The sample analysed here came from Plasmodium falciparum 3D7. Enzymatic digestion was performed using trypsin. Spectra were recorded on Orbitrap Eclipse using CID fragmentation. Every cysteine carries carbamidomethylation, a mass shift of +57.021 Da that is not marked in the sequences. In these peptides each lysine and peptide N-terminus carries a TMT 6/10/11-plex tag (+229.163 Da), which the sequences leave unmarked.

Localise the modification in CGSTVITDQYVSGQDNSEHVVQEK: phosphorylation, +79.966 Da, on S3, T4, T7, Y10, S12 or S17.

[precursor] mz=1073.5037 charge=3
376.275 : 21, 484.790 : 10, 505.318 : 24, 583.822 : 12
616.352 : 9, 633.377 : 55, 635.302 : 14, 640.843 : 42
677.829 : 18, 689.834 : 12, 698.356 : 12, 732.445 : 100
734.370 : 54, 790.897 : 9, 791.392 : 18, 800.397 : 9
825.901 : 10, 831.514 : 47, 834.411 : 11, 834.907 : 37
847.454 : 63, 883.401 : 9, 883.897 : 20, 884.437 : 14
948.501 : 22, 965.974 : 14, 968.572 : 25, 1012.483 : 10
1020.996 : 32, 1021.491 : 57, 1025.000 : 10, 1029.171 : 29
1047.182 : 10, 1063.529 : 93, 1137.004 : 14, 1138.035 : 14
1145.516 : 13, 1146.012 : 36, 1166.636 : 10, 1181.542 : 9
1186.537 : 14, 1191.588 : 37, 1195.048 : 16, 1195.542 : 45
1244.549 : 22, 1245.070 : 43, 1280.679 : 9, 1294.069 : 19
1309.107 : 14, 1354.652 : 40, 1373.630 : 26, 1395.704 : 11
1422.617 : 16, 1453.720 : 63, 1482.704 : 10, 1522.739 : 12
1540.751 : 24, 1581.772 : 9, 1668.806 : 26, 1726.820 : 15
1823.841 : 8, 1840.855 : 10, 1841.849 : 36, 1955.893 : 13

The observation of y9++ at 689.834, b12 at 1540.751 and b15 at 1840.855 is consistent with S17 and inconsistent with S12. A modification at S17 accounts for b10 at 1354.652, b11 at 1453.720 and b12 at 1540.751, whereas one at Y10 does not. A modification at S17 accounts for b8 at 1063.529, b10 at 1354.652 and b11 at 1453.720, whereas one at T7 does not. Position of the modification: S17. Written out: CGSTVITDQYVSGQDNS(+79.97)EHVVQEK.

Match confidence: secure
Labelled peaks: y1 at 376.275; y6++ at 484.790; y2 at 505.318; y8-H3PO4++ at 583.822; y3-NH3 at 616.352; y3 at 633.377; b4 at 635.302; y9-H3PO4++ at 640.843; y9++ at 689.834; y10-H3PO4++ at 698.356; y4 at 732.445; b5 at 734.370; y12-H3PO4++ at 790.897; y5 at 831.514; y13-H3PO4++ at 834.411; b6 at 847.454; y13++ at 883.401; b7 at 948.501; y6 at 968.572; b8 at 1063.529; b19-H3PO4++ at 1145.516; y8-H3PO4 at 1166.636; y18++ at 1186.537; b9 at 1191.588; b20-H3PO4++ at 1195.048; y9-H3PO4 at 1280.679; b10 at 1354.652; y10-H3PO4 at 1395.704; b11 at 1453.720; b12-H2O at 1522.739; b12 at 1540.751; b15-NH3 at 1823.841; b15 at 1840.855